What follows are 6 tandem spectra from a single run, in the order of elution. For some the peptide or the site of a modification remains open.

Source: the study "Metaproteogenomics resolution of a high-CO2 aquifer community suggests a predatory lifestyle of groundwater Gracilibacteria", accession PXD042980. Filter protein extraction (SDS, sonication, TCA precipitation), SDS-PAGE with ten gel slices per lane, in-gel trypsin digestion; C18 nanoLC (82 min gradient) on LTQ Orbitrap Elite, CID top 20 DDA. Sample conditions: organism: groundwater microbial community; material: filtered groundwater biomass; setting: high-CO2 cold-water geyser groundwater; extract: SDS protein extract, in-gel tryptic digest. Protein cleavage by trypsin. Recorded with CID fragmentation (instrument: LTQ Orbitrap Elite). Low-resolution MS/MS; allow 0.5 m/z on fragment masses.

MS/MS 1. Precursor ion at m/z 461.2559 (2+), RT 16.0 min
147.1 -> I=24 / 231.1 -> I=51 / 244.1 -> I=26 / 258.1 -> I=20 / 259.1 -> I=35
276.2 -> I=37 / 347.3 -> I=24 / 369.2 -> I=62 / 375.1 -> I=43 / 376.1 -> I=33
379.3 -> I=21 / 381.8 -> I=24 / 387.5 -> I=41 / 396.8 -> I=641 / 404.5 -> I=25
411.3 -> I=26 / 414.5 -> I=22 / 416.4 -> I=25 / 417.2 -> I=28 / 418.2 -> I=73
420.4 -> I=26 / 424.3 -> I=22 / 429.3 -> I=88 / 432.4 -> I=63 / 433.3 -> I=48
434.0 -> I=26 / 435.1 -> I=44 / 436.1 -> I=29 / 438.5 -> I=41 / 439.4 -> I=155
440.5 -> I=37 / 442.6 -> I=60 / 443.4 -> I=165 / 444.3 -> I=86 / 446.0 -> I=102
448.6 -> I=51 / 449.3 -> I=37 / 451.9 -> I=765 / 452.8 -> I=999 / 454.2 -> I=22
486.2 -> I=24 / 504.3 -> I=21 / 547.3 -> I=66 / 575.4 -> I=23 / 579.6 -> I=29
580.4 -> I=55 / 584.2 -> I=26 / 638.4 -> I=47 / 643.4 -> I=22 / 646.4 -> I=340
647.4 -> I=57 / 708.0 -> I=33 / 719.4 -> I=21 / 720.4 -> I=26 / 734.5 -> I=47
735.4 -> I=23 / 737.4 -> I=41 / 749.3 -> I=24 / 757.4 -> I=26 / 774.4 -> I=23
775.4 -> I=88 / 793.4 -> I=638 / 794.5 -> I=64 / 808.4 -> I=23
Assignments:
147.1 y1 +K
418.2 y4 +AAE
646.4 y6 +VE
793.4 y7 +F
504.3 b4
575.4 b5 +A
775.4 b7 +AE
757.4 b7-H2O
451.9 p-H2O^2
647.4 y6+i
794.5 y7+i
Candidates:
1) KFVEAAEK - 0.90

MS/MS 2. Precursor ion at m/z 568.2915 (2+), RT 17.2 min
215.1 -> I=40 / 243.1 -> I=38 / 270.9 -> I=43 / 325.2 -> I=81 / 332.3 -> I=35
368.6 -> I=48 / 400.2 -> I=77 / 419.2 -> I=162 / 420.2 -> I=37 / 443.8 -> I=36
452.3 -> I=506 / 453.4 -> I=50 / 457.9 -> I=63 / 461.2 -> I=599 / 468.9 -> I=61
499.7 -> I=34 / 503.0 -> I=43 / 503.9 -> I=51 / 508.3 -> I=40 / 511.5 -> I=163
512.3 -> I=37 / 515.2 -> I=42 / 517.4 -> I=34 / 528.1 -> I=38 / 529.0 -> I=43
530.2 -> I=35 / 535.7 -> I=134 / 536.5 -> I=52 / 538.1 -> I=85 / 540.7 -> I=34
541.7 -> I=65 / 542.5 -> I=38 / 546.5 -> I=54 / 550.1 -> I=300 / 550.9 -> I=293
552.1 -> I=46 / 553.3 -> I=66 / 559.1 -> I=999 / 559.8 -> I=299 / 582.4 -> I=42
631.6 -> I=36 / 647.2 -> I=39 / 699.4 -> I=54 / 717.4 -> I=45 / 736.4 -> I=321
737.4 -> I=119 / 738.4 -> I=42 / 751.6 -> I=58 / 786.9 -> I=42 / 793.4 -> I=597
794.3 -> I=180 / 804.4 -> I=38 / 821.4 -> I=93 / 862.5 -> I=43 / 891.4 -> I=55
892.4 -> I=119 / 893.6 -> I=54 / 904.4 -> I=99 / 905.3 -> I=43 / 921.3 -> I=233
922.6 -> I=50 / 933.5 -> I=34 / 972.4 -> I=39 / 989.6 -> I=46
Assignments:
332.3 y3 +GQK
419.2 y4 +S
736.4 y7 +PGY
793.4 y8 +G
921.3 y9 +Q
461.2 y9^2
511.5 y10^2 +T
215.1 b2 +LT
400.2 b4 +QG
717.4 b7 +PGY
804.4 b8 +S
989.6 b10 +GQ
904.4 y9-NH3
452.3 y9-H2O^2
325.2 b3-H2O
699.4 b7-H2O
972.4 b10-NH3
559.1 p-H2O^2
420.2 y4+i
737.4 y7+i
794.3 y8+i
905.3 y9-NH3+i
Candidates:
1) LTQGPGYSGQK - 0.95

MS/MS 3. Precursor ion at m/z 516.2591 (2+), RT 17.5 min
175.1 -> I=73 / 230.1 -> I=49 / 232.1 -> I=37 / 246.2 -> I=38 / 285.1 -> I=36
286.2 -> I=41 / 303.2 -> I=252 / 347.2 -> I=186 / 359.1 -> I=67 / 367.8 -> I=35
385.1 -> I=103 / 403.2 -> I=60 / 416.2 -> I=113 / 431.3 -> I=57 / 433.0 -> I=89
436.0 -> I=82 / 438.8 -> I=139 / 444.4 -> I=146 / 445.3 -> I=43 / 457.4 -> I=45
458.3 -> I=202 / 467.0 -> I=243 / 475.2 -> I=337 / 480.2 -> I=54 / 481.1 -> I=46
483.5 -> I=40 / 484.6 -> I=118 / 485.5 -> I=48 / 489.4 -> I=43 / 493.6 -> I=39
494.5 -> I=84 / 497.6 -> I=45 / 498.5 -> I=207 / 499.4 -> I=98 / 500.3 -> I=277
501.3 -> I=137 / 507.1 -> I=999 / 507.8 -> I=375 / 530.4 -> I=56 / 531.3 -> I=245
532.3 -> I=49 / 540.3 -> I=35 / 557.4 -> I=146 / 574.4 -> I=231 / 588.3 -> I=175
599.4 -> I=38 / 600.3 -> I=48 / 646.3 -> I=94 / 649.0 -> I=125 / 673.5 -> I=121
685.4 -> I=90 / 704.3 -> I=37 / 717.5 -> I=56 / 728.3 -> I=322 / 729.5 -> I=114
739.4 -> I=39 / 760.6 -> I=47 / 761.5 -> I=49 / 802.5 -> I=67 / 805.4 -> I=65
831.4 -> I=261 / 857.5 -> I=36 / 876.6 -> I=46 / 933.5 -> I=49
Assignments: none
Candidates: unidentified

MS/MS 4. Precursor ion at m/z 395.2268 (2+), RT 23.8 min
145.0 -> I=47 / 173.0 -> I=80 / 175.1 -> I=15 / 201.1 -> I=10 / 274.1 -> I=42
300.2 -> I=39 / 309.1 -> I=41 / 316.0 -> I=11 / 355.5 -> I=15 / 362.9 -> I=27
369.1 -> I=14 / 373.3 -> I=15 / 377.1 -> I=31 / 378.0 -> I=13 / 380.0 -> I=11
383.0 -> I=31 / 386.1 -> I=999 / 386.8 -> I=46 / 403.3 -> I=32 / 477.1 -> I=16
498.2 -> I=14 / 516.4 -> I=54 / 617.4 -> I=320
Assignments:
403.3 y3 +EVR
617.4 y5 +TL
309.1 y5^2
173.0 b2 +TA
300.2 y5-H2O^2
145.0 a2
386.1 p-H2O^2
Candidates:
1) TATLEVR - 0.65

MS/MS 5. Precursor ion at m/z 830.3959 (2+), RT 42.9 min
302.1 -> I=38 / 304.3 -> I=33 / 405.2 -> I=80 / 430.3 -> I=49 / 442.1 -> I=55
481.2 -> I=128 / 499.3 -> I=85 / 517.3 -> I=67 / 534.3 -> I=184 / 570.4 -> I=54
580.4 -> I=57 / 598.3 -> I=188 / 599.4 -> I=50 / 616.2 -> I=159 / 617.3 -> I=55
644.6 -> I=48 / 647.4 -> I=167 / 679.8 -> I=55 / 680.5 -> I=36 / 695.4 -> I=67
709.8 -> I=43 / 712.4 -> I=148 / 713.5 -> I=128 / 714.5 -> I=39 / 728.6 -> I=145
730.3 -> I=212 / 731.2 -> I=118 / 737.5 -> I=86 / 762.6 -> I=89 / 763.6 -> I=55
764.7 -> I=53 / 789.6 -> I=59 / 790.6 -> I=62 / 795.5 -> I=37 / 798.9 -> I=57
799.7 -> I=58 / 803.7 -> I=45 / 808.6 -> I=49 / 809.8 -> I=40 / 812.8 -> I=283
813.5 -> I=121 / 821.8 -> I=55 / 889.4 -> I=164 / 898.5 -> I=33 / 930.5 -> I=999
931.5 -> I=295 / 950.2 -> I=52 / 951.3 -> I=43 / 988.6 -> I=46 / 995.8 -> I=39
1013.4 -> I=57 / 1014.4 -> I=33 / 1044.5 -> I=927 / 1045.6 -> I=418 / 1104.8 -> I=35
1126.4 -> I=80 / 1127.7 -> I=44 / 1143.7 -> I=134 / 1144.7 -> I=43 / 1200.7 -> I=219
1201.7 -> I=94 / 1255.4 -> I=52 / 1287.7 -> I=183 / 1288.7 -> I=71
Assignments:
304.3 y2 +ER
405.2 y3 +T
930.5 y8
1044.5 y9 +N
1143.7 y10 +V
1200.7 y11 +G
1287.7 y12 +S
737.5 y14^2 +DA
302.1 b3 +SVD
517.3 b6 +ASG
616.2 b7 +V
730.3 b8 +N
728.6 y14-H2O^2
442.1 b5-H2O
499.3 b6-H2O
598.3 b7-H2O
712.4 b8-H2O
599.4 b7-H2O+i
617.3 b7+i
731.2 b8+i
931.5 y8+i
1045.6 y9+i
1144.7 y10+i
1201.7 y11+i
1288.7 y12+i
Candidates:
1) SVDASGVNPEDIATER - 0.99

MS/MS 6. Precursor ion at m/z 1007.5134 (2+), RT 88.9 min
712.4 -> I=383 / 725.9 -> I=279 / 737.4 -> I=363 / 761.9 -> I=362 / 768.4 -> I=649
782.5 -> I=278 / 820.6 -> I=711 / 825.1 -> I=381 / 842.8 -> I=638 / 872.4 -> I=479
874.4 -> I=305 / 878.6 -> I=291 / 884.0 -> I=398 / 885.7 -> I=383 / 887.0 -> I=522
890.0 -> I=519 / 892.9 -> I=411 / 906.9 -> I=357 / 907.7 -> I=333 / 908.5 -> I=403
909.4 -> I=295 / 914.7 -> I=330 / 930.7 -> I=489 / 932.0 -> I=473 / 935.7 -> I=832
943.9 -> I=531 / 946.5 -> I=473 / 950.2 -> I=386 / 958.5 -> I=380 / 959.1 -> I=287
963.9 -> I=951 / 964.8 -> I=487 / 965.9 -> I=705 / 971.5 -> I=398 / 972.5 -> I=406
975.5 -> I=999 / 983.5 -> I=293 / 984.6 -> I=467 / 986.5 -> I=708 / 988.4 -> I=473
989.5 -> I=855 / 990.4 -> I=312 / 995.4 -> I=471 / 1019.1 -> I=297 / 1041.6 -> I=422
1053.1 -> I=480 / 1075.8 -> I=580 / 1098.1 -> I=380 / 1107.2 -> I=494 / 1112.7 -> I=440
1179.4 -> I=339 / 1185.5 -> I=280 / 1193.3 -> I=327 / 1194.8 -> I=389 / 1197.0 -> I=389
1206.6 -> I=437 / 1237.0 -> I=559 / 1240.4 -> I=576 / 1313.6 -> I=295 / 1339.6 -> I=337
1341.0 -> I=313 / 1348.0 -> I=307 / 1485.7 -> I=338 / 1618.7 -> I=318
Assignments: none
Candidates: unassigned